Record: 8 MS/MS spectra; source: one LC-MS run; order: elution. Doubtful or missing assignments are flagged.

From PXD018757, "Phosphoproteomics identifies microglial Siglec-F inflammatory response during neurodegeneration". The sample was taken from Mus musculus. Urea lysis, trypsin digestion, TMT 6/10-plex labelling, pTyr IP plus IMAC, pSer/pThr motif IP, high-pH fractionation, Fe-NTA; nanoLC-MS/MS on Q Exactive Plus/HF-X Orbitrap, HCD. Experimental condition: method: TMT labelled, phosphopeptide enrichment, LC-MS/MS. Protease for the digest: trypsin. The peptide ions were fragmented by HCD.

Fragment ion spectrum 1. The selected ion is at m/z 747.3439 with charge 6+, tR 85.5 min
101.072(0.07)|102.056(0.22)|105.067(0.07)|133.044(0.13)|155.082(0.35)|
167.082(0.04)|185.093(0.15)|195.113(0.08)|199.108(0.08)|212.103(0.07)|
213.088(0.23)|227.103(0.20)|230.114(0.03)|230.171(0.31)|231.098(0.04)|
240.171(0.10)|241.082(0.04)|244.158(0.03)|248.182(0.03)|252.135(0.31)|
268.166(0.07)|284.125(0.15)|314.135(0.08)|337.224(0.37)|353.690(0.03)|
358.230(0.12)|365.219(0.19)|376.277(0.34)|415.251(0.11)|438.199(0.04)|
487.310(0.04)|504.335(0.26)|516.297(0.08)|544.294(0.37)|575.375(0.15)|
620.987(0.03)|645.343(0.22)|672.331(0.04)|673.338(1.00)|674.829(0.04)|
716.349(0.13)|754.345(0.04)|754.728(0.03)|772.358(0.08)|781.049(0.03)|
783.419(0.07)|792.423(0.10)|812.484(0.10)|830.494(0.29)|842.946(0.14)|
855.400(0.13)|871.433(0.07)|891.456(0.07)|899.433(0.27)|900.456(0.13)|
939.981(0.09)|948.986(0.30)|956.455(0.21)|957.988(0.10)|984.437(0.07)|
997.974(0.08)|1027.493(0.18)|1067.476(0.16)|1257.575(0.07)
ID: (+229.16)-QGEEPEGATESTGNQESC(+57.02)PPGIPDTGSASRPDT(+79.97)PGTAQK(+229.16) - 60%; else (+229.16)-QGEEPEGATESTGNQESC(+57.02)PPGIPDTGS(+79.97)ASRPDTPGTAQK(+229.16) - 15%; else (+229.16)-QGEEPEGATESTGNQESC(+57.02)PPGIPDTGSAS(+79.97)RPDTPGTAQK(+229.16) - 15%; else anything else - 10%
Protein match: Protein phosphatase 1 regulatory subunit 1A (Ppp1r1a, Q9ERT9)
Peak labels (first sequence):
376.277 → y1
504.335 → y2
575.375 → y3
830.494 → y6
997.974 → y17^2
358.230 → b1
415.251 → b2
544.294 → b3
673.338 → b4
899.433 → b6
956.455 → b7
1027.493 → b8
1257.575 → b10
487.310 → y2-NH3
244.158 → y2-NH3^2
812.484 → y6-H2O
792.423 → y14-H3PO4^2
842.946 → y15-H3PO4^2
900.456 → y16-H3PO4^2
948.986 → y17-H3PO4^2
516.297 → a3
645.343 → a4
871.433 → a6
155.082 → int. PG
185.093 → int. PD-CO
195.113 → int. PP
199.108 → int. EP-CO
212.103 → int. GAT-H2O
213.088 → int. PD
227.103 → int. EP
230.114 → int. GAT
231.098 → int. TE
252.135 → int. PPG
268.166 → int. PGI
284.125 → int. PEG
314.135 → int. PDT
365.219 → int. PPGI
101.072 → Imm-Q
102.056 → Imm-E
133.044 → Imm-C(cam)
230.171 → intact tag

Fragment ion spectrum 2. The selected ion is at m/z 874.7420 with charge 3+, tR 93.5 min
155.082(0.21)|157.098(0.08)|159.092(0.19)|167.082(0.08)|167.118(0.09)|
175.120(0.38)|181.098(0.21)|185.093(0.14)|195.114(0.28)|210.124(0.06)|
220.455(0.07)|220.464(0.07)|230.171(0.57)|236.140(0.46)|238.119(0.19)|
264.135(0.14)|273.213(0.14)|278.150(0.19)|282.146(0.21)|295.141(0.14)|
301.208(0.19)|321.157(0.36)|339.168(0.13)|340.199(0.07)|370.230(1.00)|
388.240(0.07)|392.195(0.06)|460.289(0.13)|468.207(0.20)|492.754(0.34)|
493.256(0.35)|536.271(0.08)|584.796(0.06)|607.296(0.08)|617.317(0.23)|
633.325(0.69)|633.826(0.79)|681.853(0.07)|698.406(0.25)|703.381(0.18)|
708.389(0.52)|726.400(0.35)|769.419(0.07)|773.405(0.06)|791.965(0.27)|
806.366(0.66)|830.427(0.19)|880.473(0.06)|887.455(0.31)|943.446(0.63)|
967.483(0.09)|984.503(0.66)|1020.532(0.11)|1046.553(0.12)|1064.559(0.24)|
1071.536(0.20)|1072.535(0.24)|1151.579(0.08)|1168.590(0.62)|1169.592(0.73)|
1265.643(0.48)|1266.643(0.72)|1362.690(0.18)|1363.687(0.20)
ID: (+229.16)-AS(+79.97)PTGTPGTT(+79.97)PPPSPGGGVGGAAWR - 75%; else (+229.16)-AS(+79.97)PTGTPGT(+79.97)TPPPSPGGGVGGAAWR - 10%; else (+229.16)-AS(+79.97)PTGT(+79.97)PGTTPPPSPGGGVGGAAWR - 5%
Protein match: Serine/threonine-protein kinase BRSK1 (Brsk1, Q5RJI5)
Peak labels (first sequence):
175.120 → y1
617.317 → y6
773.405 → y8
830.427 → y9
887.455 → y10
984.503 → y11
492.754 → y11^2
1071.536 → y12
536.271 → y12^2
1168.590 → y13
584.796 → y13^2
1265.643 → y14
633.325 → y14^2
1362.690 → y15
681.853 → y15^2
301.208 → b1
468.207 → b2
967.483 → y11-NH3
370.230 → b2-H3PO4
726.400 → b6-H3PO4
806.366 → b6-H2O
880.473 → b8-H3PO4
273.213 → a1
155.082 → int. PG
157.098 → int. GV
167.082 → int. PS-H2O
167.118 → int. PP-CO
185.093 → int. PS
195.114 → int. PP
264.135 → int. PPS-H2O
282.146 → int. PPS
339.168 → int. PSPG
159.092 → Imm-W
230.171 → intact tag
493.256 → y11^2 13C
633.826 → y14^2 13C
1072.535 → y12 13C
1169.592 → y13 13C
1266.643 → y14 13C
1363.687 → y15 13C

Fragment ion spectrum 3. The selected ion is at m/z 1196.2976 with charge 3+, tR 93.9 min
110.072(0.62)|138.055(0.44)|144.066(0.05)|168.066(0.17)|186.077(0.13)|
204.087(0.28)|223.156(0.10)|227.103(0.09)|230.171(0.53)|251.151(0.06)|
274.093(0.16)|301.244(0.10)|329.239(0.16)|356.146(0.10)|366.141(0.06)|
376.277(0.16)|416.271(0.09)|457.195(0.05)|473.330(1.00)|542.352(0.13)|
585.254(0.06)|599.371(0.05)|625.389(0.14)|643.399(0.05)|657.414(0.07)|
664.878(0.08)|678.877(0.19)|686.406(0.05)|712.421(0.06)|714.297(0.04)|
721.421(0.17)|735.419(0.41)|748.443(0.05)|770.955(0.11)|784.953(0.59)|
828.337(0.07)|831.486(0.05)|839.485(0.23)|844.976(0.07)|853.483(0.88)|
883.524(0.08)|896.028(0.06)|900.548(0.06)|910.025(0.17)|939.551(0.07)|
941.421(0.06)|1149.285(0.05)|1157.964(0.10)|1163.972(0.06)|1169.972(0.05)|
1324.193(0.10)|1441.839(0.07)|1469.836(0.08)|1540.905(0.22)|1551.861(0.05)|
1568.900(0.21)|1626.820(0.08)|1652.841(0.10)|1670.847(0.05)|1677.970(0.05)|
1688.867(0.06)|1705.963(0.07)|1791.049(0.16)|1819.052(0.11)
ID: (+229.16)-VSIQSRPGSSQLVHIPEETQENISTS(+79.97)PK(+229.16) - 80%; else (+229.16)-VSIQSRPGSSQLVHIPEET(+79.97)QENISTSPK(+229.16) - 10%
Protein match: Phospholipid phosphatase-related protein type 4 (Plppr4, Q7TME0)
Peak labels (first sequence):
376.277 → y1
473.330 → y2
329.239 → b1
416.271 → b2
657.414 → b4
900.548 → b6
678.877 → b11^2
1469.836 → b12
735.419 → b12^2
1568.900 → b13
784.953 → b13^2
1705.963 → b14
853.483 → b14^2
1819.052 → b15
910.025 → b15^2
542.352 → y3-H3PO4
643.399 → y4-H3PO4
1670.847 → y13-H3PO4
883.524 → b6-NH3
1551.861 → b13-NH3
844.976 → b14-NH3^2
301.244 → a1
1441.839 → a12
1540.905 → a13
1677.970 → a14
1791.049 → a15
223.156 → int. HI-CO
227.103 → int. PE
251.151 → int. HI
356.146 → int. PEE
457.195 → int. PEET
585.254 → int. PEETQ
714.297 → int. PEETQE
110.072 → Imm-H
230.171 → intact tag

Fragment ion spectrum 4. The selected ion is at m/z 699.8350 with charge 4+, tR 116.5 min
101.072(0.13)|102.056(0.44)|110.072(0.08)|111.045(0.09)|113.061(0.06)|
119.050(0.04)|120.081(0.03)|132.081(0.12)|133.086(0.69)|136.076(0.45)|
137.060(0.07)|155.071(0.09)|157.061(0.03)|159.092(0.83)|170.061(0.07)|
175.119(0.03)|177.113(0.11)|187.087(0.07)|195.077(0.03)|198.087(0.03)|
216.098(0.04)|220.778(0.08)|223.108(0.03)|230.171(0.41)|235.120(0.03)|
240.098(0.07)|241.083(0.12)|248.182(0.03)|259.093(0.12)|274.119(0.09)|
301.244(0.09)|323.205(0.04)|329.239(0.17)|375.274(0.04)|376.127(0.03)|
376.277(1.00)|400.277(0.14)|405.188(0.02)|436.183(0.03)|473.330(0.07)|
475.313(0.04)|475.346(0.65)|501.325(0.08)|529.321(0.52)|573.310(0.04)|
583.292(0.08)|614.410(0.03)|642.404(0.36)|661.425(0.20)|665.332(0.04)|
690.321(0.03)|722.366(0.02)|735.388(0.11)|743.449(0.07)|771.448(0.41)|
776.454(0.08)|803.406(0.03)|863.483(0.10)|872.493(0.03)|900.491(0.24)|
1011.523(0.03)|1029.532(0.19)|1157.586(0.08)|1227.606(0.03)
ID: (+229.16)-VAELEEEQSQGSSS(+79.97)YSDWVK(+229.16) - 25%; else (+229.16)-VAELEEEQSQGSS(+79.97)SYSDWVK(+229.16) - 20%; else (+229.16)-VAELEEEQSQGS(+79.97)SSYSDWVK(+229.16) - 20%; else (+229.16)-VAELEEEQS(+79.97)QGSSSYSDWVK(+229.16) - 20%; else anything else - 15%
Peak labels (first sequence):
376.277 → y1
475.346 → y2
661.425 → y3
776.454 → y4
863.483 → y5
329.239 → b1
400.277 → b2
529.321 → b3
642.404 → b4
771.448 → b5
900.491 → b6
1029.532 → b7
1157.586 → b8
1011.523 → b7-H2O
1227.606 → b9-NH3
301.244 → a1
501.325 → a3
614.410 → a4
743.449 → a5
872.493 → a6
198.087 → int. QS-H2O
216.098 → int. QS
241.083 → int. EE-H2O
259.093 → int. EE
101.072 → Imm-Q
102.056 → Imm-E
136.076 → Imm-Y
159.092 → Imm-W
230.171 → intact tag

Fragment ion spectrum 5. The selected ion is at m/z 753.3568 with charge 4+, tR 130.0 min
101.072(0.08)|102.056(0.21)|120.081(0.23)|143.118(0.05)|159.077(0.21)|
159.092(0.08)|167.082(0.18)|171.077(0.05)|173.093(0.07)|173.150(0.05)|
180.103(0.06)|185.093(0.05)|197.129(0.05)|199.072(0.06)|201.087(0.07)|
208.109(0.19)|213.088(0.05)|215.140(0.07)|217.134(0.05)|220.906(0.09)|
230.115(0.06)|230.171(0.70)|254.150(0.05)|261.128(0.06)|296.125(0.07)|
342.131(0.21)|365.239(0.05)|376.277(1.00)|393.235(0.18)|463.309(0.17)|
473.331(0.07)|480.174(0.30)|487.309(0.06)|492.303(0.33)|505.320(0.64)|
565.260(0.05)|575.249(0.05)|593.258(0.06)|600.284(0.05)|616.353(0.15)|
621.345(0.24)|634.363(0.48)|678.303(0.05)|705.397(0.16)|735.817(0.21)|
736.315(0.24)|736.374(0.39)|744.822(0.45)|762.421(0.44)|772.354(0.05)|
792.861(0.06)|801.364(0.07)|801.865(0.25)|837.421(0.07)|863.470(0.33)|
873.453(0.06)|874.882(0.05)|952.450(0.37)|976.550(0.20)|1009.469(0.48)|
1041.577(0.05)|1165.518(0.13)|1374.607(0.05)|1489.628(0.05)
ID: (+229.16)-YVEDTDGSS(+79.97)PEDLM(+15.99)AVLTGAEEK(+229.16) - 85%; else (+229.16)-YVEDTDGS(+79.97)SPEDLM(+15.99)AVLTGAEEK(+229.16) - 10%
Mass error: +5.4 ppm
Protein match: Reticulon-3 (Rtn3, Q9ES97)
Peak labels (first sequence):
376.277 → y1
505.320 → y2
634.363 → y3
705.397 → y4
762.421 → y5
863.470 → y6
976.550 → y7
393.235 → b1
492.303 → b2
621.345 → b3
736.374 → b4
837.421 → b5
952.450 → b6
1009.469 → b7
487.309 → y2-H2O
616.353 → y3-H2O
1165.518 → b9-H3PO4
365.239 → a1
159.077 → int. TG
173.093 → int. AE-CO
197.129 → int. LT-H2O
201.087 → int. AE
215.140 → int. LT
230.115 → int. TGA
261.128 → int. LM(+15.99)
342.131 → int. PED
102.056 → Imm-E
230.171 → intact tag

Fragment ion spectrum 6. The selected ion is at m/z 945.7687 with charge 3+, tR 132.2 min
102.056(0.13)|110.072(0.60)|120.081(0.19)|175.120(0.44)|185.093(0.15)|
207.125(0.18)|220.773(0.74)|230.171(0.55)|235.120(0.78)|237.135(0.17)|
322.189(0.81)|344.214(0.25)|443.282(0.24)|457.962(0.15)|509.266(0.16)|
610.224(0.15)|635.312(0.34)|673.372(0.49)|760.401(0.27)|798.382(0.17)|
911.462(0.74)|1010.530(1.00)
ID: (+229.16)-NVTESSS(+79.97)FSGGDNPHVLYSPEFR - 35%; else (+229.16)-NVTESS(+79.97)SFSGGDNPHVLYSPEFR - 30%; else (+229.16)-NVTESSSFS(+79.97)GGDNPHVLYSPEFR - 20%; else anything else - 15%
Protein match: Myelin-associated glycoprotein (Mag, P20917)
Peak labels (first sequence):
175.120 → y1
322.189 → y2
635.312 → y5
798.382 → y6
911.462 → y7
1010.530 → y8
344.214 → b1
443.282 → b2
673.372 → b4
760.401 → b5
185.093 → int. SP
207.125 → int. PH-CO
235.120 → int. PH
237.135 → int. HV
102.056 → Imm-E
110.072 → Imm-H
120.081 → Imm-F
230.171 → intact tag

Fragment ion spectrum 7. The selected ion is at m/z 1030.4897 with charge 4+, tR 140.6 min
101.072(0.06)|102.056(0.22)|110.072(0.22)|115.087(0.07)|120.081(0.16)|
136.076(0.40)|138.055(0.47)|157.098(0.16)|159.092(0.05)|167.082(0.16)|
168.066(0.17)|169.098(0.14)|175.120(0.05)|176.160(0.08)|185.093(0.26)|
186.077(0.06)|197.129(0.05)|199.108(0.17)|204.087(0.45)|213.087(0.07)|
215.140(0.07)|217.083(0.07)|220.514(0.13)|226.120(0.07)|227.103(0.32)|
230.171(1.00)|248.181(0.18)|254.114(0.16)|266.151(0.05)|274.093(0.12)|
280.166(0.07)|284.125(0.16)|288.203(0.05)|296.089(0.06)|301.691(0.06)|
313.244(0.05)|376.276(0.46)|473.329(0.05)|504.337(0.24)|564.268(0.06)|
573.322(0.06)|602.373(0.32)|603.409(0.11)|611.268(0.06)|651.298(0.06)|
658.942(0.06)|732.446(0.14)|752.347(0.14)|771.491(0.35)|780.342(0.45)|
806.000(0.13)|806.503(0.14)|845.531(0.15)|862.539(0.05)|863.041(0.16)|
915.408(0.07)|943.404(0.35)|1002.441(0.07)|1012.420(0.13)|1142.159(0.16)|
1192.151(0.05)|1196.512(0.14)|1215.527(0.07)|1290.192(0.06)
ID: (+229.16)-SSC(+57.02)SEYS(+79.97)PSIESDPEGFEIS(+79.97)PEK(+229.16)IIEVQK(+229.16) - 85%; else (+229.16)-SSC(+57.02)SEYSPS(+79.97)IESDPEGFEIS(+79.97)PEK(+229.16)IIEVQK(+229.16) - 10%
Mass error: -1.1 ppm
Protein match: Protein piccolo (Pclo, Q9QYX7)
Peak labels (first sequence):
376.276 → y1
504.337 → y2
603.409 → y3
732.446 → y4
845.531 → y5
771.491 → y9^2
564.268 → b3
651.298 → b4
780.342 → b5
943.404 → b6
806.000 → y10-H3PO4^2
862.539 → y11-H3PO4^2
1142.159 → y16-H3PO4^2
1012.420 → b7-H3PO4
1196.512 → b9-H3PO4
752.347 → a5
915.408 → a6
284.125 → int. PEG
101.072 → Imm-Q
102.056 → Imm-E
120.081 → Imm-F
136.076 → Imm-Y
230.171 → intact tag
806.503 → y10-H3PO4^2 13C

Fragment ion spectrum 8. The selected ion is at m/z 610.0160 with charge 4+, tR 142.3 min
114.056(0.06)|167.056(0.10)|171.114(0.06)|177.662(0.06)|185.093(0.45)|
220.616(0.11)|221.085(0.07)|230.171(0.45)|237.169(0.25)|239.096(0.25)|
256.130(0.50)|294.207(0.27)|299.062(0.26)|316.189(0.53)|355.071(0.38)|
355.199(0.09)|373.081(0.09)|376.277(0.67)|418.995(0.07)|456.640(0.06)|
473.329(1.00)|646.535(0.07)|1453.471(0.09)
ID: (+42.01)-AATVGDGSGTEEAC(+57.02)RNM(+15.99)ES(+79.97)K(+229.16) - 20%; else (+42.01)-AATVGDGS(+79.97)GTEEAC(+57.02)RNM(+15.99)ESK(+229.16) - 15%; else (+42.01)-AATVGDGSGT(+79.97)EEAC(+57.02)RNM(+15.99)ESK(+229.16) - 10%; else (+42.01)-AAT(+79.97)VGDGSGTEEAC(+57.02)RNM(+15.99)ESK(+229.16) - 10%; else anything else - 45%
Peak labels (first sequence):
376.277 → y1
114.056 → b1
185.093 → b2
230.171 → intact tag